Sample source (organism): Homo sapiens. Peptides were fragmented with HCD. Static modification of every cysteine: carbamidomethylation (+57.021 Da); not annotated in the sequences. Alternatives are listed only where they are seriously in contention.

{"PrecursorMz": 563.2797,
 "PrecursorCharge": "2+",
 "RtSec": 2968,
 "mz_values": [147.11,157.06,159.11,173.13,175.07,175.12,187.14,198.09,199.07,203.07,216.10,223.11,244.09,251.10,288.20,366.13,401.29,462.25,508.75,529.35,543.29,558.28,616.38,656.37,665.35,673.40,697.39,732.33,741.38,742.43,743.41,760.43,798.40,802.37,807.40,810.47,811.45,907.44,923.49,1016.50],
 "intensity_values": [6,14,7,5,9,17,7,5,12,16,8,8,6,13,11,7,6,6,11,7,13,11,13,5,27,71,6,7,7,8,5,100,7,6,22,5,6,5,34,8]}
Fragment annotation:
175.12: y1 +R
288.20: y2 +L
401.29: y3 +I
529.35: y4 +Q
616.38: y5 +S
673.40: y6 +G
760.43: y7 +S
923.49: y8 +Y
462.25: y8^2+
203.07: b2 +SD
366.13: b3 +Y
656.37: y6-NH3
742.43: y7-H2O
175.07: a2
198.09: int. SQ-H2O
216.10: int. SQ
223.11: int. YS-CO
251.10: int. YS
Likeliest peptide: SDYSGSQILR, 0.99
Modifications: none
Chemical formula: C47H76N14O18
Precursor mass error: -1.2 ppm
Intensity explained: 63%
From protein: Midasin (MDN1, Q9NU22)
Order not fixed by the main ion series: S1-D2